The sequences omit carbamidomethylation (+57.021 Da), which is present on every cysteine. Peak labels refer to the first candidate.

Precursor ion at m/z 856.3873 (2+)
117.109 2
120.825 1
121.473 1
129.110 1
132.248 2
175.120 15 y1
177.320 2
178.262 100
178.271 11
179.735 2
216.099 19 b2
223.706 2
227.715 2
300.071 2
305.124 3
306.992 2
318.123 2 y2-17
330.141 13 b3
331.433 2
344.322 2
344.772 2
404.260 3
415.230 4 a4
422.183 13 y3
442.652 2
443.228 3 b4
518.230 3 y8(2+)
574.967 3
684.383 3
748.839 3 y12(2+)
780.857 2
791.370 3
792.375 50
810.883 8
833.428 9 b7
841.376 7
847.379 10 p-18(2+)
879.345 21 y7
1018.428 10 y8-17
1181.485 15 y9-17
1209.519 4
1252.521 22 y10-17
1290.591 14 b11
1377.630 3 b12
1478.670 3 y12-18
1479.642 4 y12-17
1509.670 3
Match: SQNIAYRPACESCR - firm
Modifications: only the fixed ones; Elemental formula: C68H110N24O24S2; Calculated monoisotopic mass: 1710.7566 Da; Mass error: +2.0 ppm; Matched intensity: 45%; Bonds covered: 8 of 13; Stretches of unproven order: S1-Q2, A5-Y6, P8-E11

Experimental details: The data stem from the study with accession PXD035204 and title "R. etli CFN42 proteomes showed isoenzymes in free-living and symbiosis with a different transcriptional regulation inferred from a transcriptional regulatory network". Source species: Rhizobium etli CFN 42. Sample conditions: strain: CFN42; material: free-living cells; setting: free-living culture; time: 6 h growth; medium: minimal medium with ammonium chloride and succinate. Protease for the digest: trypsin. The fragmentation method was HCD, and the measurements were made on LTQ.